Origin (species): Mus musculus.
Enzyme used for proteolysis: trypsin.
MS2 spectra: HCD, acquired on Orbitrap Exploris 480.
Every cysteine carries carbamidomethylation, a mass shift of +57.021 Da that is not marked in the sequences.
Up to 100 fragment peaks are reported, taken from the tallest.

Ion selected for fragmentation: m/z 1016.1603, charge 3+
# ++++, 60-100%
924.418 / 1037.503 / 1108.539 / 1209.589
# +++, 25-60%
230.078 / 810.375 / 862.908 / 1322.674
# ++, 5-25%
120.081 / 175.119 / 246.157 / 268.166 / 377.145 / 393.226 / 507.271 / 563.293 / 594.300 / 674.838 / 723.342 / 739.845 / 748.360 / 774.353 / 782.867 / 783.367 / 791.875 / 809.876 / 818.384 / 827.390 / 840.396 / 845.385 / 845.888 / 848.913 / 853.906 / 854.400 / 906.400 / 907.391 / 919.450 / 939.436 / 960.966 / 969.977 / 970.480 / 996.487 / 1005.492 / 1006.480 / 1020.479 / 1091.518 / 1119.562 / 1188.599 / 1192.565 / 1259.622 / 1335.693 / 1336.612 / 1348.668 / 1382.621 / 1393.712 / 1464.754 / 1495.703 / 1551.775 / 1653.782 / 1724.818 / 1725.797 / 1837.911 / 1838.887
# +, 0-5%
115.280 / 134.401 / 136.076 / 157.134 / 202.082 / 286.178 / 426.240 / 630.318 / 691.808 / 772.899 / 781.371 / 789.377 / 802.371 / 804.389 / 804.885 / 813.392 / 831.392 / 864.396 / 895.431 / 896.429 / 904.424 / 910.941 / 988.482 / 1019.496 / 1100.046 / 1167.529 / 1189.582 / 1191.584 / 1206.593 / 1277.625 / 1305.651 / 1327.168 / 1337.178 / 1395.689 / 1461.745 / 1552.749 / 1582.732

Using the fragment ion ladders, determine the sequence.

For the precursor at m/z 1016.1603 in charge state 3+, the neutral mass is 3045.459 Da.

The y series is read from the C-terminus and starts from water plus a proton (19.018):
y1 175.119: +156.101 = R
y2 246.157: +71.038 = A
y3 393.226: +147.069 = F
y4 507.271: +114.045 = N
y5 594.300: +87.029 = S
y6 723.342: +129.042 = E
y7 810.375: +87.033 = S
y8 924.418: +114.043 = N
y9 1037.503: +113.085 = L/I
y10 1108.539: +71.036 = A
y11 1209.589: +101.050 = T
y12 1322.674: +113.085 = L/I
y13 1393.712: +71.038 = A
y14 1464.754: +71.042 = A
y15 1551.775: +87.021 = S
What is left from the last y ion to MH+: 1494.69 = an unassigned stretch

b series from the N-terminal end, starting value H+ (1.007):
b2 230.078: +229.071 = possibly D + N
b3 377.145: +147.067 = F
b? 802.371: +425.226 = an unassigned stretch
b? 939.436: +137.065 = H
b? 1167.529: +228.093 = possibly D + L/I, or E + V, or M + P, or N + N
b? 1382.621: +215.092 = possibly N + T, or Q + S
b? 1495.703: +113.082 = L/I
b? 1582.732: +87.029 = S
b? 1653.782: +71.050 = A
b? 1724.818: +71.036 = A
b? 1837.911: +113.093 = L/I

Sequence with mass gaps: (229.071 Da)F(425.226 Da)H(228.093 Da)(215.092 Da)LSAALTALNSESNFAR. Each L may be isoleucine.

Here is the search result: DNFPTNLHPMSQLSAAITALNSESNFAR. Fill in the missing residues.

229.071 Da is DN, whose residues add up to 229.070.
425.226 Da is PTNL, whose residues add up to 425.227.
228.093 Da is PM, whose residues add up to 228.093.
215.092 Da is SQ, whose residues add up to 215.091.
Total: 3045.461 Da calculated, 3045.459 Da from the precursor.

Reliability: 99%
Fragment matches: y1 = 175.119; y2 = 246.157; y3 = 393.226; y4 = 507.271; y5 = 594.300; y6 = 723.342; y7 = 810.375; y8 = 924.418; y9 = 1037.503; y10 = 1108.539; y11 = 1209.589; y12 = 1322.674; y13 = 1393.712; y14 = 1464.754; y15 = 1551.775; b2 = 230.078; b3 = 377.145; b7 = 802.371; b8 = 939.436; b10 = 1167.529; b12 = 1382.621; b12++ = 691.808; b13 = 1495.703; b13++ = 748.360; b14 = 1582.732; b14++ = 791.875; b15 = 1653.782; b15++ = 827.390; b16 = 1724.818; b16++ = 862.908; b17 = 1837.911; b17++ = 919.450; b18++ = 969.977; b19++ = 1005.492; y8-H2O = 906.400; y8-NH3 = 907.391; y9-H2O = 1019.496; y9-NH3 = 1020.479; y10-NH3 = 1091.518; y11-H2O = 1191.584; y11-NH3 = 1192.565; y12-NH3 = 1305.651; y25-NH3++ = 1327.168; b13-NH3++ = 739.845; b14-H2O++ = 782.867; b15-H2O++ = 818.384; b16-H2O++ = 853.906; b16-NH3++ = 854.400; b17-NH3++ = 910.941; b18-H2O++ = 960.966; b19-H2O++ = 996.487; a2 = 202.082; internal AIT-H2O = 268.166; internal AIT = 286.178; internal PTNLH = 563.293; Imm-F = 120.081; b14-H2O++ isotope = 783.367; b18++ isotope = 970.480